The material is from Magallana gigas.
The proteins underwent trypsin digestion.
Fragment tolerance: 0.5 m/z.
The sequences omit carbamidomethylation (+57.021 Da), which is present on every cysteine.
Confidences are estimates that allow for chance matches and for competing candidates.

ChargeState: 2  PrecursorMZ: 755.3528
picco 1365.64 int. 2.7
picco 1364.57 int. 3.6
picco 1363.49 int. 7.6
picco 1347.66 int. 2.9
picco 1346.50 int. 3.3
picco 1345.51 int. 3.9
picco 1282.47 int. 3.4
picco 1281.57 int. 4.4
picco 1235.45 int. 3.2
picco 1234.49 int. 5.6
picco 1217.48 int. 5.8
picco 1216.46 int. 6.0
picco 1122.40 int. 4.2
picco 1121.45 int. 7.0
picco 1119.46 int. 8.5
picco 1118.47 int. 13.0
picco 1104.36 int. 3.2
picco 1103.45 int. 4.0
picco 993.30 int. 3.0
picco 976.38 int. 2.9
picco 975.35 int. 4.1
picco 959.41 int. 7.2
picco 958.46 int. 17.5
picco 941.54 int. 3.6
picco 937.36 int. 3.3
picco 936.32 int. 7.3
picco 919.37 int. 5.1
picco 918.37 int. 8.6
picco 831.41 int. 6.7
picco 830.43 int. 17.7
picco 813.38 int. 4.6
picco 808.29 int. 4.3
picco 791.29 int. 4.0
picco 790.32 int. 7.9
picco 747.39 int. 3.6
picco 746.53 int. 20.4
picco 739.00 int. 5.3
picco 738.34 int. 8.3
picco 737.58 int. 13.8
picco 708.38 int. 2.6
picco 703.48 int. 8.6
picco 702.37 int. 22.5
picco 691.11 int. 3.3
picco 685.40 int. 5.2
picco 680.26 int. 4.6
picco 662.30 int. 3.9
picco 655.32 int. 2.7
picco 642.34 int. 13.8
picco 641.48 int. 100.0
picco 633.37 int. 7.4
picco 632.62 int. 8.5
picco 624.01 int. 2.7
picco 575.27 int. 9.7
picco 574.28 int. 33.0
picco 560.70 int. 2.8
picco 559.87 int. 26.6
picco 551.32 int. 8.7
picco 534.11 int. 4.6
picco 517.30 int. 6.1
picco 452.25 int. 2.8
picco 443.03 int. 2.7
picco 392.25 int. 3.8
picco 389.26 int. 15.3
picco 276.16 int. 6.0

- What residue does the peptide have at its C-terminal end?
  Lysine, K.

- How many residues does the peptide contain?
  Number of residues: 12.

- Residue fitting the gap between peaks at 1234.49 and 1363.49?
  A gap of 129.00 fits glutamate (E), residue mass 129.04.

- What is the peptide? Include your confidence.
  {"EVYCQQQGQLEK": "confident, 99%"}

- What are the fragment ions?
  276.16 (y2); 389.26 (y3); 517.30 (y4); 574.28 (y5); 702.37 (y6); 830.43 (y7); 958.46 (y8); 1118.47 (y9); 559.87 (y9 2+); 1281.57 (y10); 641.48 (y10 2+); 392.25 (b3); 680.26 (b5); 808.29 (b6); 936.32 (b7); 993.30 (b8); 1121.45 (b9); 1234.49 (b10); 1363.49 (b11); 685.40 (y6-NH3); 813.38 (y7-NH3); 534.11 (b4-H2O); 662.30 (b5-H2O); 790.32 (b6-H2O); 918.37 (b7-H2O); 975.35 (b8-H2O); 1103.45 (b9-H2O); 1216.46 (b10-H2O); 1345.51 (b11-H2O); 746.53 (p-H2O 2+); 575.27 (y5 isotope); 703.48 (y6 isotope); 831.41 (y7 isotope); 937.36 (b7 isotope); 959.41 (y8 isotope); 1119.46 (y9 isotope); 1122.40 (b9 isotope); 1235.45 (b10 isotope); 1282.47 (y10 isotope); 1364.57 (b11 isotope)

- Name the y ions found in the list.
  y2, y3, y4, y5, y6, y7, y8, y9 and y10.